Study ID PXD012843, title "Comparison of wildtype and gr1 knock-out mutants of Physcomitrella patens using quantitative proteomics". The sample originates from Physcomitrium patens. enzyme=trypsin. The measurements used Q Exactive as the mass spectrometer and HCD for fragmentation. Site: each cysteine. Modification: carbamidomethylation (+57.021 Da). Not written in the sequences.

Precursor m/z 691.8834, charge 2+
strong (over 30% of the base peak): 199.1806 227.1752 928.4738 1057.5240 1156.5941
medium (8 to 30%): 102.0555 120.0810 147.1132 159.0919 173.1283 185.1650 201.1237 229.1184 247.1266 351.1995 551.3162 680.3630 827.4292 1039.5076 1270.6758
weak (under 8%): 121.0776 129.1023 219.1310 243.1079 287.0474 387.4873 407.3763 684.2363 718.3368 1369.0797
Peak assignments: 147.11 y1, 351.20 y3, 551.32 y5, 680.36 y6, 827.43 y7, 928.47 y8, 1057.52 y9, 1156.59 y10, 227.18 b2, 129.10 y1-H2O, 1039.51 y9-H2O, 199.18 a2, 173.13 SL-CO internal, 201.12 SL internal, 229.12 VE internal, 102.06 immonium E, 120.08 immonium F
Assignment: ILVETFESLGFK [confident, 99%]
Intensity explained: 81%; Cleavages seen: 8 of 11; From protein: Aminotransferase class I/classII large domain-containing protein (LOC112290581, A0A2K1JMW5); Position in protein: 387-398; Species: Physcomitrium patens